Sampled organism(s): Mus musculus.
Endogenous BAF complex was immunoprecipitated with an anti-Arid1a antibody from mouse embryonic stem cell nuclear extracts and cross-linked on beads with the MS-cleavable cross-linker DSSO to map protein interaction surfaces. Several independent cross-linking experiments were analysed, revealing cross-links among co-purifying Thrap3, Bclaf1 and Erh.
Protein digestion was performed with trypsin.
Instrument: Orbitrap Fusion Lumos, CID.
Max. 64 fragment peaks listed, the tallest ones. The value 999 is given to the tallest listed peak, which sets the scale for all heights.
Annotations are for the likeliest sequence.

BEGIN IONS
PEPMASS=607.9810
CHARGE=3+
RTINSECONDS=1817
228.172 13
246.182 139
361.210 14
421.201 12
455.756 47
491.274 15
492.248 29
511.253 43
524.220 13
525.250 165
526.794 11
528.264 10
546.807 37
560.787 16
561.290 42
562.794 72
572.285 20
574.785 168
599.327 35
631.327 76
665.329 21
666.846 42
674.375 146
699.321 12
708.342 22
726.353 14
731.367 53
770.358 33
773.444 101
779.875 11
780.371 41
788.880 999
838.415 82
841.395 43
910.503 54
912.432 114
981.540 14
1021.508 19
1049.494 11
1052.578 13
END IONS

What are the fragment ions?
y2 +VK 246.182
y3 +D 361.210
y5 +AE 561.290
y6 +I 674.375
y7 +V 773.444
y8 +H 910.503
y8++ 455.756
y9 +A 981.540
y9++ 491.274
y10 +A 1052.578
y10++ 526.794
b6 699.321
b7 +A 770.358
b8 +A 841.395
b8++ 421.201
b9 +A 912.432
b10 +H 1049.494
b10++ 525.250
b11++ +V 574.785
b12++ +I 631.327
b13++ +A 666.846
b14++ +E 731.367
b15++ +D 788.880
b16++ +V 838.415
y2-H2O 228.172
b15-H2O++ 779.875
b15-NH3++ 780.371

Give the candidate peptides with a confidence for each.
{"RNEQNGAAAHVIAEDVK": "almost certain, 99%"}